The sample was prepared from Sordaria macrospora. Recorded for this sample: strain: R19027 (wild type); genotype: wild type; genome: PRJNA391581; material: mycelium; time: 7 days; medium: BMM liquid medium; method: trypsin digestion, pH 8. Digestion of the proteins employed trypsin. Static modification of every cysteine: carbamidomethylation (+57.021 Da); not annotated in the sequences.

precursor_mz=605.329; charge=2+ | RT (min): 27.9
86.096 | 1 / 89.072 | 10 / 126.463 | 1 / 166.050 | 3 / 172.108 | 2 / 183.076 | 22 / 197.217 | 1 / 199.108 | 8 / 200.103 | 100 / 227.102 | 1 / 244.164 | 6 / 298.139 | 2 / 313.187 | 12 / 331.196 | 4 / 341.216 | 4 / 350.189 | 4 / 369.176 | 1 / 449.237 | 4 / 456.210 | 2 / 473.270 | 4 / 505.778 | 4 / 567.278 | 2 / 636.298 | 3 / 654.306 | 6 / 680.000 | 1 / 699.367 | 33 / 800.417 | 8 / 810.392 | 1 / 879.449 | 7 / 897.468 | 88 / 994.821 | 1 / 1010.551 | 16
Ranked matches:
#1 AQLPTPEAASPK	0.99
PTMs: none; Calculated monoisotopic mass: 1208.6401 Da; Cleavages seen: 7 of 11; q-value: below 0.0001; Species: Sordaria macrospora; Measured neutral mass: 1208.643 Da; Residues whose order the peaks leave open: A1-Q2, P6-E7, P11-K12
Explained peaks:
86.096 | 1 "imm(L/I)" / 89.072 | 10 "?" / 126.463 | 1 "?" / 166.050 | 3 "?" / 172.108 | 2 "a2" / 183.076 | 22 "b2-17" / 197.217 | 1 "?" / 199.108 | 8 "int PT" / 200.103 | 100 "b2" / 227.102 | 1 "int PE" / 244.164 | 6 "y2" / 298.139 | 2 "int PEA" / 313.187 | 12 "b3" / 331.196 | 4 "y3" / 341.216 | 4 "?" / 350.189 | 4 "y7^2" / 369.176 | 1 "int PEAA" / 449.237 | 4 "y9^2" / 456.210 | 2 "int PEAAS" / 473.270 | 4 "y5" / 505.778 | 4 "y10^2" / 567.278 | 2 "int PTPEAA" / 636.298 | 3 "?" / 654.306 | 6 "?" / 680.000 | 1 "?" / 699.367 | 33 "y7" / 800.417 | 8 "y8" / 810.392 | 1 "?" / 879.449 | 7 "b9" / 897.468 | 88 "y9" / 994.821 | 1 "?" / 1010.551 | 16 "y10"